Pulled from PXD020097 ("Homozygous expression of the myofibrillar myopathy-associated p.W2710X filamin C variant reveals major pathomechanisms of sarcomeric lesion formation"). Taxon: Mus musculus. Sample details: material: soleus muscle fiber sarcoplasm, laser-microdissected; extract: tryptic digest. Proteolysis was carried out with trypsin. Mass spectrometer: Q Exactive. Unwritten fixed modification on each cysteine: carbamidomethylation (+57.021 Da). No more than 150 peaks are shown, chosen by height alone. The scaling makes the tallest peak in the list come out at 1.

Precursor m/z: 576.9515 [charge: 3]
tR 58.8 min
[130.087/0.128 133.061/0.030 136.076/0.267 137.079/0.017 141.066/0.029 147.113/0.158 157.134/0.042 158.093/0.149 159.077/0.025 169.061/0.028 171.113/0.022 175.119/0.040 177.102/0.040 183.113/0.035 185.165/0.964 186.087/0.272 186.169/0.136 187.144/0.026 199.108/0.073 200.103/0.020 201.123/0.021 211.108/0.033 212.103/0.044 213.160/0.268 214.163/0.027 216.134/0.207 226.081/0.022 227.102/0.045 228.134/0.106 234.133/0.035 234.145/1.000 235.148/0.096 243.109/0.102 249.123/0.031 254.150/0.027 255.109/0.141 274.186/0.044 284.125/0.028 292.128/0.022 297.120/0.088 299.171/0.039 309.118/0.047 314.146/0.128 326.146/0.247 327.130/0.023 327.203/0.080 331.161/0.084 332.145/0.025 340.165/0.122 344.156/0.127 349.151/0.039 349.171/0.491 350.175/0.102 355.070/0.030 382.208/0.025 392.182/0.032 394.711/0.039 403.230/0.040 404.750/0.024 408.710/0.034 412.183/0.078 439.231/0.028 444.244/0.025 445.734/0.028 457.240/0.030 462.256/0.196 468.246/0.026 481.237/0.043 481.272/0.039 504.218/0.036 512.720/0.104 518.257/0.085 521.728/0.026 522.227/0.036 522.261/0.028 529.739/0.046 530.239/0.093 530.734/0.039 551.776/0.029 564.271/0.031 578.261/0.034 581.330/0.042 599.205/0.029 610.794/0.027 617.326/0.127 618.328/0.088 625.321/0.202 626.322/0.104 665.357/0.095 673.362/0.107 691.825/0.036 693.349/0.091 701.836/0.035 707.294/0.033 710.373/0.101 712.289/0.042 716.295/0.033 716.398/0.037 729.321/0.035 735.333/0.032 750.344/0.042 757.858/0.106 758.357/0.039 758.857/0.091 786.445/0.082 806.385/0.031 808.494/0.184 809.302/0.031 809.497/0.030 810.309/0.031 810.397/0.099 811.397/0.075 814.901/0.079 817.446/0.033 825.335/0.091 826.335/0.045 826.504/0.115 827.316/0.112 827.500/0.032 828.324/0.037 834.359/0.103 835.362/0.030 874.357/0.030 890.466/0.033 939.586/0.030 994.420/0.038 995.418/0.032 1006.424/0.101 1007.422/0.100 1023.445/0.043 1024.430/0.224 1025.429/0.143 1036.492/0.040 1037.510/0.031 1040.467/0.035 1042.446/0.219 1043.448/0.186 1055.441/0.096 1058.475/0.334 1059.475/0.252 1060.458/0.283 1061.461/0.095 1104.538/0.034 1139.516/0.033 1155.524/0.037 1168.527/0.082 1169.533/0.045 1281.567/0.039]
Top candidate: VLNASAIPEGQYIDSK, carrying an aluminium ion in place of three protons (+23.958 Da) at an undetermined site (90%)
Organism: Mus musculus; Neutral mass: 1727.833 Da
Labelled peaks:
ion	m/z
y1-NH3	130.087
Imm-Y	136.076
Imm-Y isotope	137.079
int(AS-H2O)	141.066
y1	147.113
int(NA-CO)	158.093
int(AS)	159.077
a2	185.165
int(NA)	186.087
a2 isotope	186.169
b2	213.160
b2 isotope	214.163
y2-H2O	216.134
int(LN)	228.134
y2	234.145
y2 isotope	235.148
int(QY)	292.128
int(LNA)	299.171
b3	327.203
y3-H2O	331.161
y3-NH3	332.145
int(NASA)	344.156
int(GQY)	349.151
y3	349.171
y3 isotope	350.175
int(YID)	392.182
y4-H2O	444.244
y4	462.256
b5-NH3	468.246
y9-H2O²⁺	521.728
y9²⁺	530.734
int(PE(+23.96)GQY)	599.205
y5	625.321
y5 isotope	626.322
int(PE(+23.96)GQYI)	712.289
y15-H2O²⁺	806.385
y7	810.397
y7 isotope	811.397
y9-H2O	1042.446
y9-H2O isotope	1043.448
y9	1060.458
y9 isotope	1061.461
b11	1104.538
y10-H2O	1155.524